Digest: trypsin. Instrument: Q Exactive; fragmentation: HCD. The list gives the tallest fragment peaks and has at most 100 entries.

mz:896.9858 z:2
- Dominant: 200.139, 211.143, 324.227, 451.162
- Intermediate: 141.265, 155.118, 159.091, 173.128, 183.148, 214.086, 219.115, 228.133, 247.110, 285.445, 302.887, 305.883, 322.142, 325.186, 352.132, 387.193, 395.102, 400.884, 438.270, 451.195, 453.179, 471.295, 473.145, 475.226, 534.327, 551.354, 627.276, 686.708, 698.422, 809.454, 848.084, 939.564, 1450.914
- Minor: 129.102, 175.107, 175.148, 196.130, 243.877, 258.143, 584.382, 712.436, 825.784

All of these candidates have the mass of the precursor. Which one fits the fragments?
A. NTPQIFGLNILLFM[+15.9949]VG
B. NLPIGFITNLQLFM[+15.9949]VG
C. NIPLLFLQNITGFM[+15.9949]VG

Answer C: NIPLLFLQNITGFM[+15.9949]VG.

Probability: 0.99
Fragment matches:
mz,ion
175.107,y2
322.142,y3
627.276,y6
228.133,b2
325.186,b3
438.270,b4
551.354,b5
698.422,b6
939.564,b8
258.143,y3-CH4SO
534.327,b5-NH3
200.139,a2
324.227,internal IPL
352.132,internal GFM[+15.9949]
453.179,internal TGFM[+15.9949]
471.295,internal PLLF
584.382,internal PLLFL
712.436,internal PLLFLQ